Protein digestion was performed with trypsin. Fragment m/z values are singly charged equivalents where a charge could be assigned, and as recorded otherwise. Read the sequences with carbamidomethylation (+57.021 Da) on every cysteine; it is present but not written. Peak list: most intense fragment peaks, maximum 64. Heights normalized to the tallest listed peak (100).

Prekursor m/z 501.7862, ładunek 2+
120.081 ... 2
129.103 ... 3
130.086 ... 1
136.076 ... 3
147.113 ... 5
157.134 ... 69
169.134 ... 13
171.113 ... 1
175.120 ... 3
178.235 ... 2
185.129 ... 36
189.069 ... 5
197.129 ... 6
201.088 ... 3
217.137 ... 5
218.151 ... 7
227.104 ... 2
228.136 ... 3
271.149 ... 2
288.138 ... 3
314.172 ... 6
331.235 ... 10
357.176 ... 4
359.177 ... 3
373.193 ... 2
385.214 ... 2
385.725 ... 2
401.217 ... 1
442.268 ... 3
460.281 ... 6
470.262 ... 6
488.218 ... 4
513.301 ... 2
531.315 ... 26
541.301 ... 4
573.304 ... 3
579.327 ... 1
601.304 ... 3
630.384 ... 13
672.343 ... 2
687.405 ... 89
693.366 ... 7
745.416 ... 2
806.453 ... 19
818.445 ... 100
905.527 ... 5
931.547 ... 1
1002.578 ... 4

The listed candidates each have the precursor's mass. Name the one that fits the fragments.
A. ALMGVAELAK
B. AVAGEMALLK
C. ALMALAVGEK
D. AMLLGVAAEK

The peptide is ALMGVAELAK (A).

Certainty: 99%
Peak labels:
y8 818.445
y7 687.405
a2 157.134
b2 185.129
y5 531.315
y6 630.384
y3 331.235
y2 218.151
y4 460.281
internal AEL 314.172
internal MG 189.069
y1 147.113
internal GVAE 357.176
y4-H2O 442.268
y1-H2O 129.103
internal MGV 288.138
internal AE 201.088
internal MGVA 359.177
internal GVA 228.136
b4 373.193
y5-H2O 513.301
b7 672.343
internal VA 171.113
y8-NH3^2 401.217
y1-NH3 130.086